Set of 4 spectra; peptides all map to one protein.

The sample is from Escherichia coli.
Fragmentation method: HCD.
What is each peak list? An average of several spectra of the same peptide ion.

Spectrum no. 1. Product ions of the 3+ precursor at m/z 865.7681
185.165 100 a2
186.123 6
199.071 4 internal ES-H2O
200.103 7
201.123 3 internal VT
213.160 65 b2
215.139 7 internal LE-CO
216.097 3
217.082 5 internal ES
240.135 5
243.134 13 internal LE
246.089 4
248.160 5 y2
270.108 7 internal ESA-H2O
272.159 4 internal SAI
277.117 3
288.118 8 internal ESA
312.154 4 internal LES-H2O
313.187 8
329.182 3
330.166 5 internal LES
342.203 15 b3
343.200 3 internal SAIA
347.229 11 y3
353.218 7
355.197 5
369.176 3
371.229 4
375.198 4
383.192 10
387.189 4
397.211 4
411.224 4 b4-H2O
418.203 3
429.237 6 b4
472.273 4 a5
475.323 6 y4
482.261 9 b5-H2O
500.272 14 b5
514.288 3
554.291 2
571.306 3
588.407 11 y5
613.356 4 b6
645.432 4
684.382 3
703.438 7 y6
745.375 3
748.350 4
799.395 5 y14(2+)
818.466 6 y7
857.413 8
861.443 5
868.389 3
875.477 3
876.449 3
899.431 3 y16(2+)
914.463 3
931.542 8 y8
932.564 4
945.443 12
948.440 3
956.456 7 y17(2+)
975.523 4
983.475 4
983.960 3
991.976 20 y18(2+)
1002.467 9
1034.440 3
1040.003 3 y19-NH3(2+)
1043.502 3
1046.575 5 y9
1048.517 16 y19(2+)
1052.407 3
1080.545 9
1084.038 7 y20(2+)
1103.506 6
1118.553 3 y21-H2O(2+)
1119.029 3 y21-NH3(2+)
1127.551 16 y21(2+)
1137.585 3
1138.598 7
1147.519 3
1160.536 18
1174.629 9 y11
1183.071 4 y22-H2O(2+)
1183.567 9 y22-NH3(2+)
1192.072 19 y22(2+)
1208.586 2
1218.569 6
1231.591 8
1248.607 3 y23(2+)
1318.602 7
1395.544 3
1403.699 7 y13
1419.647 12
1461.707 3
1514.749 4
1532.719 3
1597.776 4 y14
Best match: VLESAIANAEH(cam)NDGADIDDLKVTK
Conf.: 0.95

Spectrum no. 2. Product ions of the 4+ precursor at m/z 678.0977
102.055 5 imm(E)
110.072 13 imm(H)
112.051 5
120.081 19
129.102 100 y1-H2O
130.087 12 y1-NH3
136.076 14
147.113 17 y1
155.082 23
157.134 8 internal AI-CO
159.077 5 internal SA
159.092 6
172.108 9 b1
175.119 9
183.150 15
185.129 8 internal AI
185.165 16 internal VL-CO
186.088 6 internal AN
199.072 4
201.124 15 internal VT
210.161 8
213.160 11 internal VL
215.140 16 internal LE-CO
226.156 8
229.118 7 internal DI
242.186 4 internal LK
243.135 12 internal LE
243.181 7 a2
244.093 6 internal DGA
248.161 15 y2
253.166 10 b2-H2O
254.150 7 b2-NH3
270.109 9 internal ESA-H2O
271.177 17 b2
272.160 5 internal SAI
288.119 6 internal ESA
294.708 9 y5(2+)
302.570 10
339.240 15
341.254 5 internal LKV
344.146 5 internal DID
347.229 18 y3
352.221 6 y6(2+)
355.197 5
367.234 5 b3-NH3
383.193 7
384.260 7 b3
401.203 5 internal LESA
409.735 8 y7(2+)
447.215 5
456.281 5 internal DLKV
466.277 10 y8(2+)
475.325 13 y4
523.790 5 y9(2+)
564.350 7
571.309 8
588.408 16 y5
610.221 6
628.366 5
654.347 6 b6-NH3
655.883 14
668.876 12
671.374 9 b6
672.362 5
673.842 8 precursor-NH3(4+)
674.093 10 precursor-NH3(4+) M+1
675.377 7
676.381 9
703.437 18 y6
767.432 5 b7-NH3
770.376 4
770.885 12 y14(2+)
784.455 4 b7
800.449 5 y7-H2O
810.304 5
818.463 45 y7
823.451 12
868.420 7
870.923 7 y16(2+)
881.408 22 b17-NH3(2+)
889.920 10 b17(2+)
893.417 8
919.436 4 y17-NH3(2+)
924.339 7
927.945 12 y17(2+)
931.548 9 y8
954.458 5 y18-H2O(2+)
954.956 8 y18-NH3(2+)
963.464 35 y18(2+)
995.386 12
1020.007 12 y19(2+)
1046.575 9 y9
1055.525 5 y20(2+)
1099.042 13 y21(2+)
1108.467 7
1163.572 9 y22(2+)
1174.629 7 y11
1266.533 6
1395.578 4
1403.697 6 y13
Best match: (carb)-KVLESAIANAEHNDGADIDDLKVTK
Conf.: 0.95

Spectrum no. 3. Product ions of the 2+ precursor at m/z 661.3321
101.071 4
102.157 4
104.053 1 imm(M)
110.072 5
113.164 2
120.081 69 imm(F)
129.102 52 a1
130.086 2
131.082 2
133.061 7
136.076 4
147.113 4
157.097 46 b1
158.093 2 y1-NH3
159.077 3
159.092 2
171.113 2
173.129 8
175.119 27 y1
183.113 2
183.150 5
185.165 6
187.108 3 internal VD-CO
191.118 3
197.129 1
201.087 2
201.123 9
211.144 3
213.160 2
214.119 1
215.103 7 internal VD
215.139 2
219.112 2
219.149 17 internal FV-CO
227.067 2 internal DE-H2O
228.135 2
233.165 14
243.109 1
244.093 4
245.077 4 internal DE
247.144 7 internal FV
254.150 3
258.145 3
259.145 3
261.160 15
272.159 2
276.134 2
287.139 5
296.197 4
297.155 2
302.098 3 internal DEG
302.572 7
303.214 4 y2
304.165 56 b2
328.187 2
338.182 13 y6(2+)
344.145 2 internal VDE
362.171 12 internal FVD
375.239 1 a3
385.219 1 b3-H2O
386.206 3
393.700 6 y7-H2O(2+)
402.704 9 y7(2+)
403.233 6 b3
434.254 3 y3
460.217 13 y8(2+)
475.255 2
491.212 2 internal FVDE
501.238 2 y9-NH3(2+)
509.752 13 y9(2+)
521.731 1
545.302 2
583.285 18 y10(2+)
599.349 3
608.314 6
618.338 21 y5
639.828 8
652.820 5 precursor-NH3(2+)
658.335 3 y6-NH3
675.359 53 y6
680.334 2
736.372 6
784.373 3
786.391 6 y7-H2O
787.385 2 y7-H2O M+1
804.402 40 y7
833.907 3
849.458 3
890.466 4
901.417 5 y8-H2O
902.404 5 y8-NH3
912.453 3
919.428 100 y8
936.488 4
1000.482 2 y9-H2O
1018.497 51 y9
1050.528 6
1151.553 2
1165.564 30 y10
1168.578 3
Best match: (carb)-IFVDEGPSMKR
Conf.: 0.99

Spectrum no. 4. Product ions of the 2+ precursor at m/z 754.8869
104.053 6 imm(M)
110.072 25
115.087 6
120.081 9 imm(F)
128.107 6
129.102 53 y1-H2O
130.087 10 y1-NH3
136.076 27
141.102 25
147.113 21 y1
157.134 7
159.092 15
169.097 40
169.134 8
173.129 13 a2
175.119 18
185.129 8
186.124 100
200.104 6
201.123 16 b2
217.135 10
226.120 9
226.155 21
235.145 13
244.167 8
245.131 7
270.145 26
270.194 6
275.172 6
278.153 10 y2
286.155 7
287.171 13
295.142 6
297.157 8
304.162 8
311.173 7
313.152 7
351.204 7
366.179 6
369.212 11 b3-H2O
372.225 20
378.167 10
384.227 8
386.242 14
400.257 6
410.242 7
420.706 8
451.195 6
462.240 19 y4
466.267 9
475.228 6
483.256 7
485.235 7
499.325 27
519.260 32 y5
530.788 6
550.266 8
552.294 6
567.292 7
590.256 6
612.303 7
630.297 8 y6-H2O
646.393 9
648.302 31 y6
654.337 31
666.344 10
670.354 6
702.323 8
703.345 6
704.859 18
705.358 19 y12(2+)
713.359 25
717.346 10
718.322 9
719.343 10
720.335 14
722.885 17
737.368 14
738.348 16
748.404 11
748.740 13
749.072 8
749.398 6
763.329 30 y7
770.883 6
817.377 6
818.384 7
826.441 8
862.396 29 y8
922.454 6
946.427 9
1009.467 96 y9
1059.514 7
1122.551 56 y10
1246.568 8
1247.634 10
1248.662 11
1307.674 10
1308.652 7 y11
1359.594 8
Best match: VTK(cm)IFVDEGPSMK
Conf.: 0.99

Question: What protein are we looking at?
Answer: Large ribosomal subunit protein uL22 (rplV, P61175).

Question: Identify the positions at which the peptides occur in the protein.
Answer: KVLESAIANAEHNDGADIDDLKVTK (49-73), VLESAIANAEHNDGADIDDLKVTK (50-73), VTKIFVDEGPSMK (71-83), IFVDEGPSMKR (74-84).

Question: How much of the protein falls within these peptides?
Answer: The peptides include 36 of the 110 residues of the protein (33%).